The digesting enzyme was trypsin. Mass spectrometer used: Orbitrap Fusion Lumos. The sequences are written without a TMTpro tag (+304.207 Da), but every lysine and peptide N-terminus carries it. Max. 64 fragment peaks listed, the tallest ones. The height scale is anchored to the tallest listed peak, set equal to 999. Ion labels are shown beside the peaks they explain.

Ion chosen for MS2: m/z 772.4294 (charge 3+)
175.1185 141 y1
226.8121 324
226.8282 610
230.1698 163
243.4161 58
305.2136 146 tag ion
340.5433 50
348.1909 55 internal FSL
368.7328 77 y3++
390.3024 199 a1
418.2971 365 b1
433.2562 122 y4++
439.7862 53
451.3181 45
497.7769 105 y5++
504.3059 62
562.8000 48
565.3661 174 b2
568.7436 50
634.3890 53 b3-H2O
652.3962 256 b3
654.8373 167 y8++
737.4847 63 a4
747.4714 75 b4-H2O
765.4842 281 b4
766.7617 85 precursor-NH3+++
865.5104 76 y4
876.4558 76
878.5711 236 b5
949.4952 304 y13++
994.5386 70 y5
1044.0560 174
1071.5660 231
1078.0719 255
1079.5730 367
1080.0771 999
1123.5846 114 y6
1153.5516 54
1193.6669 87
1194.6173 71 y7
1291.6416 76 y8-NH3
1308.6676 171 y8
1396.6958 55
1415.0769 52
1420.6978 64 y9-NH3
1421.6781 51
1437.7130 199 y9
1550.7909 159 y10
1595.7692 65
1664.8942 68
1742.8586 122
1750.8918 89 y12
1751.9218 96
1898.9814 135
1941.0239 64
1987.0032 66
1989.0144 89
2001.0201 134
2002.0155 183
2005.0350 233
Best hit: IFSLLENAEEEKER [almost certain, 99%]
Elemental formula: C90[13C]14H169N21[15N]4O33
Calculated monoisotopic mass: 2314.2666 Da
Precursor error: -0.1 ppm
Intensity explained: 44%
Bonds covered: 12 of 13
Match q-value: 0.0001